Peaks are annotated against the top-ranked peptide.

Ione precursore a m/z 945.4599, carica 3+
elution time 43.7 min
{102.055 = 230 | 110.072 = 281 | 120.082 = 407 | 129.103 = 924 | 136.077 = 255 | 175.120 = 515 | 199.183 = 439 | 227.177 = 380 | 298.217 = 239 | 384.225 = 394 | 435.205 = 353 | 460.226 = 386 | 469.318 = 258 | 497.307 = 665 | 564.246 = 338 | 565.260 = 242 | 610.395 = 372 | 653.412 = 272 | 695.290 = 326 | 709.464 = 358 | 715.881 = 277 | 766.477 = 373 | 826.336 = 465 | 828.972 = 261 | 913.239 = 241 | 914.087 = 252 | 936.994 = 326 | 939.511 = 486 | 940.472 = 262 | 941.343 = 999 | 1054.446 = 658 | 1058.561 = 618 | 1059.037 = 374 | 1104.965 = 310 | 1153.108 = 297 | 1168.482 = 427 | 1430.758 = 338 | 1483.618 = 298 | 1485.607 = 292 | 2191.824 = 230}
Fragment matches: 102.055 (imm. E) | 175.120 (y1) | 199.183 (a2) | 227.177 (b2) | 298.217 (b3) | 435.205 (y3) | 469.318 (a6) | 497.307 (b6) | 564.246 (y4) | 610.395 (b7) | 695.290 (y5) | 709.464 (b8) | 766.477 (b9) | 826.336 (y6) | 941.343 (y7) | 1054.446 (y8) | 1168.482 (y9) | 1483.618 (y12)
Best hit: LLAAGALVGLGTDGAASNNNLDMMEEMR
P(correct): 99%
Close rivals: none
Modifications: none
Formula: C116H196N34O42S3
Calculated mass: 2833.3408 Da
Error: +6.0 ppm
Bond coverage: 15 of 27
Observed mass: 2833.358 Da
Stretches of unproven order: A4-A6, L10-A16, S17-N19, E26-M27

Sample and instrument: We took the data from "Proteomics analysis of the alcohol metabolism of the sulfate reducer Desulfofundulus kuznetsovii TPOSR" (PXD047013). The sample was prepared from Desulfofundulus sp. TPOSR. Sample conditions: strain: TPOSR (DSM 110707); genome: GCF_011393055.1; material: cells; treatment: lactate (20 mM) as electron donor; time: mid-exponential phase. Proteolytic enzyme: trypsin. Acquisition: HCD on Orbitrap Exploris 480.